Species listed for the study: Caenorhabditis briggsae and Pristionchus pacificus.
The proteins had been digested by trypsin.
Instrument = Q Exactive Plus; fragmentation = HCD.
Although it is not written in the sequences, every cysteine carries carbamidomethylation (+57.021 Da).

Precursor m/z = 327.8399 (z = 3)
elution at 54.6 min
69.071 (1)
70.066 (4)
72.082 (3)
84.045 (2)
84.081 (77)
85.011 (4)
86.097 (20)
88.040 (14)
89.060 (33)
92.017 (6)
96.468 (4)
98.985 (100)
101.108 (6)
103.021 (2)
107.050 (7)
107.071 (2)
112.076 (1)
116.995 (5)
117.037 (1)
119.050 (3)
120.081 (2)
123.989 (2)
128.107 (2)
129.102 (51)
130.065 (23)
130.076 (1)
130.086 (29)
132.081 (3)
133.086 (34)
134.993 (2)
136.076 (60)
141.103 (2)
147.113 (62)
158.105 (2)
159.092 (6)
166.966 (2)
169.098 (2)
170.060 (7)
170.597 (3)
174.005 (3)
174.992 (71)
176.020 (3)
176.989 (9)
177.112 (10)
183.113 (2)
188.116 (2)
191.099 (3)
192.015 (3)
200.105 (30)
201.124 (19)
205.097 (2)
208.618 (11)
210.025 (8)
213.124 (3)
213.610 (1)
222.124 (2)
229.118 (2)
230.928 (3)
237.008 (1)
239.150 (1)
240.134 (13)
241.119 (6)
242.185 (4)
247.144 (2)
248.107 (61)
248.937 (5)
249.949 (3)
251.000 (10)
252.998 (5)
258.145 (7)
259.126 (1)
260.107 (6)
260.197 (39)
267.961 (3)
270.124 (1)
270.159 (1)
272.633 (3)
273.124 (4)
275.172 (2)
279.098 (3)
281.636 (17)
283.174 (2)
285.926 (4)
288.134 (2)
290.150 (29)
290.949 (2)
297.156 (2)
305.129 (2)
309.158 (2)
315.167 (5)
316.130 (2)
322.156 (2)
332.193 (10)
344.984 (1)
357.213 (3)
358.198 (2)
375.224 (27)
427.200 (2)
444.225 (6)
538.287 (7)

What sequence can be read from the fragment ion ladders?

Precursor m/z 327.8399 at 3+ works out to 980.498 Da neutral mass.

y series (read from the C-terminus; start 19.018, water plus a proton):
y1 147.113: +128.095 = K
y2 260.197: +113.084 = L/I
y3 375.224: +115.027 = D
y4 538.287: +163.063 = Y
From the final y ion to the full peptide (MH+): 443.22 = an open gap

The b ladder begins at 1.007 (a proton) and is read from the N-terminus:
b2 258.145: +257.138 = perhaps E + K, or R + T (order unknown)
b3 444.225: +186.080 = W

The steps fix [257.138 Da]WYDLK, where a mass stands for residues that they leave open. L = Leu or Ile.

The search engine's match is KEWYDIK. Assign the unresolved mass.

257.138 Da is KE, whose residues add up to 257.138.
Peptide mass: 980.497 Da (calculated).

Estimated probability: 99%
Fragment annotation: 84.081 is K-NH3 immonium | 147.113 is y1 | 136.076 is Y immonium | 129.102 is y1-H2O | 260.197 is y2 | 130.086 is y1-NH3 | 375.224 is y3 | 86.097 is L/I immonium | 88.040 is D immonium | 240.134 is b2-H2O | 538.287 is y4 | 258.145 is b2 | 101.108 is a1 | 444.225 is b3 | 159.092 is W immonium | 241.119 is b2-NH3 | 242.185 is y2-H2O | 357.213 is y3-H2O | 358.198 is y3-NH3 | 188.116 is y3(2+) | 84.045 is E-H2O immonium | 213.610 is b3-H2O(2+)